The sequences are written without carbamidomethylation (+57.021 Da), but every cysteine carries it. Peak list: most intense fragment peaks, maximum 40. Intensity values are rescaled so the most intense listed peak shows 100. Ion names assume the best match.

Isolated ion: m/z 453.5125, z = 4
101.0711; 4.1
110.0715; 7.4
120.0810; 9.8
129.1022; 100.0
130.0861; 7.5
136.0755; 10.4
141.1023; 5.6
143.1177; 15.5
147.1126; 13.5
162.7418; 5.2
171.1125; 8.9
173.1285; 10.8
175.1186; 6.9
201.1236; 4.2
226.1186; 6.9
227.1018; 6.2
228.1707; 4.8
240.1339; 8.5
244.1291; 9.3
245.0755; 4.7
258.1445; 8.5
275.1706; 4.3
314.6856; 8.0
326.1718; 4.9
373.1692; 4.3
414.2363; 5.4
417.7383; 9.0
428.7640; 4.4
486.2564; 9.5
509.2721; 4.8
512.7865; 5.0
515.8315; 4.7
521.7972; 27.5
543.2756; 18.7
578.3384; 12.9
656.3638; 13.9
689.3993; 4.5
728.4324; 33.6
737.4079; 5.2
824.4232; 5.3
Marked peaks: 147.1126 (y1 +K), 275.1706 (y2 +Q), 728.4324 (y6), 428.7640 (y7 2+ +K), 521.7972 (y9 2+ +GE), 578.3384 (y10 2+ +L), 171.1125 (b2 +AV), 414.2363 (b4 +KD), 543.2756 (b5 +E), 656.3638 (b6 +L), 129.1022 (y1-H2O), 130.0861 (y1-NH3), 258.1445 (y2-NH3), 512.7865 (y9-H2O 2+), 141.1023 (b3-H2O 2+), 143.1177 (a2), 227.1018 (internal PE), 228.1707 (internal VK), 244.1291 (internal KD), 245.0755 (internal DE), 326.1718 (internal PEV), 373.1692 (internal KDE), 486.2564 (internal KDEL), 101.0711 (imm Q)
Top candidate: AVKDELLGEKPEVKQK
Confidence: near certain
Chemical formula: C80H139N21O26 | Theoretical neutral mass: 1810.0200 Da | Matched intensity: 75% | Backbone bonds with an ion: 9 of 15 | Protein: Nuclear factor 1 C-type (NFIC, P08651) | Residues: 56-71 | Taxon: Homo sapiens

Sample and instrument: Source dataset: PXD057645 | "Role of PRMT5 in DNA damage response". Organism(s): Homo sapiens. Experimental condition: treatment: untreated. Digest: trypsin. Instrument and fragmentation method: Orbitrap Exploris 240, HCD.